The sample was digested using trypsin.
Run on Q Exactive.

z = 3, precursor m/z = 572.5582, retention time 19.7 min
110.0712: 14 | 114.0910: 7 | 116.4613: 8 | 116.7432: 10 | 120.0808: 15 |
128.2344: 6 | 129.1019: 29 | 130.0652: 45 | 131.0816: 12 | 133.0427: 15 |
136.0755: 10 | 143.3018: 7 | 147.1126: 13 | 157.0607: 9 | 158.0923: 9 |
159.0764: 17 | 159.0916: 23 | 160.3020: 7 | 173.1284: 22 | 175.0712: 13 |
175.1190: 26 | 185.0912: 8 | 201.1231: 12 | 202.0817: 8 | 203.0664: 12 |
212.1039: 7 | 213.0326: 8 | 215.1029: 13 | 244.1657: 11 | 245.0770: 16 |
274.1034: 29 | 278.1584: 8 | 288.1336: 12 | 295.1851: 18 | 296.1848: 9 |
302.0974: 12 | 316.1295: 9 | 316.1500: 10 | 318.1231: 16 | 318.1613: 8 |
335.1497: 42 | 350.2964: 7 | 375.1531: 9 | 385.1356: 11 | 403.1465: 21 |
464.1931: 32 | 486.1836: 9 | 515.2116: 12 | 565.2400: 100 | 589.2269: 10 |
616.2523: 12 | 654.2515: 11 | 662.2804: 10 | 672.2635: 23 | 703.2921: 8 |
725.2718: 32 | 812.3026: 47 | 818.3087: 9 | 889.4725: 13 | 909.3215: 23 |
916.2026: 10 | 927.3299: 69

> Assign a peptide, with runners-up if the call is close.
TGDEWTVDSC(cam)TEC(cam)R
Certainty: confident

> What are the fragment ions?
a2 (131.0816), imm. C(cam) (133.0427), y1-NH3 (158.0923), b2 (159.0764), imm. W (159.0916), int. TV-CO (173.1284), int. DS-CO (175.0712), y1 (175.1190), int. TV (201.1231), int. DS (203.0664), int. VD (215.1029), int. DE (245.0770), b3 (274.1034), int. WT (288.1336), int. GDE (302.0974), int. EW (316.1295), int. TVD (316.1500), y2-NH3 (318.1231), y2 (335.1497), a4 (375.1531), b4-H2O (385.1356), b4 (403.1465), y3 (464.1931), y4 (565.2400), b5 (589.2269), b6-H2O (672.2635), y5 (725.2718), y6 (812.3026), y7-H2O (909.3215), y7 (927.3299)

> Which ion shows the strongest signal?
m/z 565.2400, ion y4, the last 4 residues (TECR), charge 1+.

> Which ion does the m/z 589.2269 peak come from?
Identity of m/z 589.2269: b5 - the first 5 residues (TGDEW), charge 1+.

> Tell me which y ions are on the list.
y1, y2, y3, y4, y5, y6 and y7.

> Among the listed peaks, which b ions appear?
b2, b3, b4 and b5.